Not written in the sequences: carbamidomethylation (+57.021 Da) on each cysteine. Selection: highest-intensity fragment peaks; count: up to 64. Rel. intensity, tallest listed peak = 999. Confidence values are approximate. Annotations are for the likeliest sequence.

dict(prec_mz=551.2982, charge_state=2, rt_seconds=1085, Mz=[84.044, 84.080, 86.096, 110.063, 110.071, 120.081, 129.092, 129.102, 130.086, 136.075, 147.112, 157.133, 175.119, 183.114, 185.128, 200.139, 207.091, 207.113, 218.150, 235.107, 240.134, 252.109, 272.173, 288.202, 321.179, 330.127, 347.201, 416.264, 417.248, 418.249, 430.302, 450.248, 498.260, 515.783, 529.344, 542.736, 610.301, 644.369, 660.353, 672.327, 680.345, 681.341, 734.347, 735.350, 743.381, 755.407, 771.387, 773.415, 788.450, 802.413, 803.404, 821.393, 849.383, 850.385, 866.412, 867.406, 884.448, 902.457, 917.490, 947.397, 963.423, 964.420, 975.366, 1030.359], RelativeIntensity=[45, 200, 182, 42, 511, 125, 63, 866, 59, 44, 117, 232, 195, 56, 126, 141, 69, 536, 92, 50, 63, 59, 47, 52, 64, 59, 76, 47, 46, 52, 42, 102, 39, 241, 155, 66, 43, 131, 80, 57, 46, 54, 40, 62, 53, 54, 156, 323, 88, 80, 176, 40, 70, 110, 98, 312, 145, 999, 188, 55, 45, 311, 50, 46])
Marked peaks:
  84.04 Imm-E-H2O
  84.08 Imm-K-NH3
  86.10 Imm-L/I
  175.12 y1
  183.11 b2-NH3
  200.14 b2
  288.20 y2
  416.26 y3
  515.78 y8²⁺
  529.34 y4
  644.37 y5
  755.41 y6-H2O
  773.42 y6
  884.45 y7-H2O
  902.46 y7
Peptide: AKEEDLQLR
ID confidence: high, 99%
Modified residues: none
Molecular formula: C46H80N14O17
Mass error: -0.7 ppm
Share of listed intensity explained: 33%
Protein: Uncharacterized protein (TGME49_258090, S8GBZ2)
Position in protein: 462-470
Organism: Toxoplasma gondii
Neutral mass: 1100.582 Da
Order not fixed by the main ion series: none
Looks chimeric with: ALEKDDVIAK, charge 2, m/z 551.31; its peaks: y1 147.11, b2 185.13, y2 218.15, y4 430.30, y6 660.35, b7 771.39, y7 788.45, y8 917.49

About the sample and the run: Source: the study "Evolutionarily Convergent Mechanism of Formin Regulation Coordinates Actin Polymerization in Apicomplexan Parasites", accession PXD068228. The sample comes from Toxoplasma gondii ME49. Sample conditions: strain: ME49; extract: in-gel tryptic digest. The proteins had been digested by trypsin. Instrument = Orbitrap Eclipse.